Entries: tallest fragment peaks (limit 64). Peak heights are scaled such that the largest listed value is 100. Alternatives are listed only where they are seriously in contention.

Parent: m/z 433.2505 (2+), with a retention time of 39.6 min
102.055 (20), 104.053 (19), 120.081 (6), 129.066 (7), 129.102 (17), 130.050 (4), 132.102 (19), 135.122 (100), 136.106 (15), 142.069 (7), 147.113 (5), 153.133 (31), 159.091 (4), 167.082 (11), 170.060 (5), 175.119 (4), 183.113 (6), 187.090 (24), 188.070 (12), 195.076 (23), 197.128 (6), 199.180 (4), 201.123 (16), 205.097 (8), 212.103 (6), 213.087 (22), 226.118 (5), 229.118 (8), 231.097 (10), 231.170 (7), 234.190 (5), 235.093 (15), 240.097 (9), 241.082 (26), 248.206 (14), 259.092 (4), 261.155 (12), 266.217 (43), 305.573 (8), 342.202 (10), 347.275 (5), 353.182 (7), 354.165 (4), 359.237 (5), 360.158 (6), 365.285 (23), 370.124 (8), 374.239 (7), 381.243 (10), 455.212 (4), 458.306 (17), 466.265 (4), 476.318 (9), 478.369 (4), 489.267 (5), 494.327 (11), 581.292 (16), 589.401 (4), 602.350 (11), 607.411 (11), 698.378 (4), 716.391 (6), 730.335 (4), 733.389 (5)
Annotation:
m/z 153.133: y(1)
m/z 266.217: y(2)
m/z 381.243: y(3)
m/z 494.327: y(4)
m/z 607.411: y(5)
m/z 259.092: b(2)
m/z 135.122: y(1)-18
m/z 136.106: y(1)-17
m/z 248.206: y(2)-18
m/z 476.318: y(4)-18
m/z 589.401: y(5)-18
m/z 241.082: b(2)-18
m/z 354.165: b(3)-18
m/z 102.055: a(1)
m/z 231.097: a(2)
m/z 342.202: LLD internal
Plausible peptides:
  EELLDIK(+6.02) - very low, 35%
  EELIDLK(+6.02) - very low, 30%
  EELLDLK(+6.02) - very low, 30%
These differ only by I and L, which have the same mass.
Neutral mass: 864.486 Da

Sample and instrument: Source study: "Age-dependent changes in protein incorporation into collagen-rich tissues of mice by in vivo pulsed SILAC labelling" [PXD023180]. Organism: Mus musculus. Experimental condition: treatment: pulsed SILAC heavy lysine diet. Enzymatic digestion was performed using trypsin. Fragmented using HCD.